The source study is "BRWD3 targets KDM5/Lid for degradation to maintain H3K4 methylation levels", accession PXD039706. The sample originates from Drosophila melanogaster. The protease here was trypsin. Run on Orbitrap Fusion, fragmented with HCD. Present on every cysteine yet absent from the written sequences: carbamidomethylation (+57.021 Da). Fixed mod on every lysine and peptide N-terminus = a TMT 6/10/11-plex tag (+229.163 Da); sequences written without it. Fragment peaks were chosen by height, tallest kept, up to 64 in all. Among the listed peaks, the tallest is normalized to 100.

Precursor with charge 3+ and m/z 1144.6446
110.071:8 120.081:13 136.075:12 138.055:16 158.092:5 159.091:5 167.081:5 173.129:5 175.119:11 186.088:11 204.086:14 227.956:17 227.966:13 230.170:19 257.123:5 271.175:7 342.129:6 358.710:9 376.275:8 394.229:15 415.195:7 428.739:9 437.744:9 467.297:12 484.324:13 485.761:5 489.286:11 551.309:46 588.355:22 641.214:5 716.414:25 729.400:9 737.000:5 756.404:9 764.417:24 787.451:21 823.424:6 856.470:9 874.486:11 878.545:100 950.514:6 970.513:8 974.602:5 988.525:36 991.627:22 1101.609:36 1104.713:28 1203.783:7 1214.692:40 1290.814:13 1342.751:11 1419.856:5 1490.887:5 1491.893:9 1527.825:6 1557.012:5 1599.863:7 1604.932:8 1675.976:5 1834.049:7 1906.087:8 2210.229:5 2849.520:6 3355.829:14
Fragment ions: 175.119 = y1; 484.324 = y4; 878.545 = y8; 991.627 = y9; 1104.713 = y10; 1203.783 = y11; 1290.814 = y12; 1419.856 = y13; 1490.887 = y14; 1604.932 = y15; 1675.976 = y16; 1834.049 = y18; 489.286 = b3; 588.355 = b4; 716.414 = b5; 787.451 = b6; 874.486 = b7; 988.525 = b8; 1101.609 = b9; 1214.692 = b10; 1342.751 = b11; 1527.825 = b13; 158.092 = y1-NH3; 271.175 = y2-NH3; 467.297 = y4-NH3; 974.602 = y9-NH3; 856.470 = b7-H2O; 970.513 = b8-H2O; 186.088 = NA internal; 257.123 = NAA internal; 230.170 = intact tag
Best hit: TASVQASNLLQNAASAANAESVLLPSPLPVLR 0.99
Chemical formula: C147[13C]4H256N41[15N]O48
Calculated mass: 3430.8987 Da
Share of listed intensity explained: 61%
Bond coverage: 22 of 31
Protein's organism: Drosophila melanogaster